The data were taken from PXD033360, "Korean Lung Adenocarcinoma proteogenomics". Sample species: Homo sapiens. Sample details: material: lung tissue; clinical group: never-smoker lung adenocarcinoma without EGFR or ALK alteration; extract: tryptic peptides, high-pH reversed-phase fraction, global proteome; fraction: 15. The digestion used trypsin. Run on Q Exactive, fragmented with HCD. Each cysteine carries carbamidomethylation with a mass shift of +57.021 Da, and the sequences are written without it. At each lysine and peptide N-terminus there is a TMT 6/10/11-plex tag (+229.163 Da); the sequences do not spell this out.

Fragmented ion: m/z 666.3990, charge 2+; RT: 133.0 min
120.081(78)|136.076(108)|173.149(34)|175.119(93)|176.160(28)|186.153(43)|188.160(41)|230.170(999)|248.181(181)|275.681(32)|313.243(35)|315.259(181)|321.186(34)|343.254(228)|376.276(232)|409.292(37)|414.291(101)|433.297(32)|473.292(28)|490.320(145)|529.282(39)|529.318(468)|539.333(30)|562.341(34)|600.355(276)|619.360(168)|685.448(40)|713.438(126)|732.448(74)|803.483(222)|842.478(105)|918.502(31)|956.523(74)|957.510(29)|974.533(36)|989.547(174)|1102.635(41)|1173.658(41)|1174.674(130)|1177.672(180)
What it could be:
1. IADAIENK	99%
PTMs: only the fixed ones | Formula: C53[13C]8H104N12[15N]2O18 | Calculated monoisotopic mass: 1330.7862 Da | Explained intensity: 73% | Backbone bonds with an ion: 7 of 7 | Stretches of unproven order: none
Peaks accounted for:
- 230.170: whole tag
- 315.259: a1
- 343.254: b1
- 376.276: y1
- 414.291: b2
- 473.292: y2-NH3
- 490.320: y2
- 529.318: b3
- 600.355: b4
- 619.360: y3
- 685.448: a5
- 713.438: b5
- 732.448: y4
- 803.483: y5
- 842.478: b6
- 918.502: y6
- 956.523: b7
- 989.547: y7